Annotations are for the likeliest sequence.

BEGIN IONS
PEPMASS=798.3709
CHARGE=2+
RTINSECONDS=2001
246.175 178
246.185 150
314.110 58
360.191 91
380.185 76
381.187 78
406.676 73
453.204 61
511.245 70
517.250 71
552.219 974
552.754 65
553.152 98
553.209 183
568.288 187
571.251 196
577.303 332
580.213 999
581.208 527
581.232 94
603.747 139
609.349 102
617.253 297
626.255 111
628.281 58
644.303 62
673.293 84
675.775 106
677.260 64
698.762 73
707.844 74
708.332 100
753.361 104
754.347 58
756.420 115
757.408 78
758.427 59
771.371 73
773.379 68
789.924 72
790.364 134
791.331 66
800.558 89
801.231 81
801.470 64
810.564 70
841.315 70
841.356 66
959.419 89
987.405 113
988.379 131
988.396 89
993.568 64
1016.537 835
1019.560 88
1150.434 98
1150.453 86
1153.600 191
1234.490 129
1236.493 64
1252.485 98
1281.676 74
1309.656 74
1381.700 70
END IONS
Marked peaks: 246.185 [y2 +VK], 609.349 [y5 +YTV], 756.420 [y6 +F], 1016.537 [y8 +PY], 1153.600 [y9 +H], 577.303 [y9++], 314.110 [b3 +[Glu->pyro-Glu]-EAM], 580.213 [b5 +EH], 677.260 [b6 +P], 987.405 [b8 +YF], 1150.453 [b9 +Y], 626.255 [b10++ +T], 568.288 [y9-H2O++], 617.253 [b10-H2O++], 552.219 [a5], 571.251 [int PYFY]
Putative peptide: [Glu->pyro-Glu]-EAMEHPYFYTVVK
Confidence: 70%

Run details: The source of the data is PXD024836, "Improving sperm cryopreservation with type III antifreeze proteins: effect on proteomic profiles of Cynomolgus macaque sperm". The sample: organism: Macaca fascicularis; material: sperm. The proteins were cleaved with trypsin. Run on timsTOF Pro.